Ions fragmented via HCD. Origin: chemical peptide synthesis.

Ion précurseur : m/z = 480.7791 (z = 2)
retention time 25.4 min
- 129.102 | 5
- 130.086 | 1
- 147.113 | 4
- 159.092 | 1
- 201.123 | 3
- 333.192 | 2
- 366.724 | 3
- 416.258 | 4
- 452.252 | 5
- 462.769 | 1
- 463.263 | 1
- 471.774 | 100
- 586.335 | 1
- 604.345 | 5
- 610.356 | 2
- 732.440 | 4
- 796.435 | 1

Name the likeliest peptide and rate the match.
EVKSALWK (very strong, 99%)

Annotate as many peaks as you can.
m/z 129.102: y1-H2O+
m/z 130.086: y1-NH3+
m/z 147.113: y1+
m/z 159.092: Imm-W
m/z 201.123: a2+
m/z 333.192: y2+
m/z 366.724: y6++
m/z 416.258: y7++
m/z 471.774: parent-H2O++
m/z 586.335: y5-H2O+
m/z 604.345: y5+
m/z 610.356: b6-H2O+
m/z 732.440: y6+
m/z 796.435: b7-H2O+

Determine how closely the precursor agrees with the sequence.
Using the theoretical m/z of 480.7793, one obtains an error of -0.4 ppm.

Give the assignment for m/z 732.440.
m/z 732.440 is y6+: the last 6 residues (KSALWK), charge 1+.

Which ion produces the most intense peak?
Peak at m/z 471.774, assigned parent-H2O++: the whole peptide after loss of water.

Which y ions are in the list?
y1, y2, y5, y6 and y7.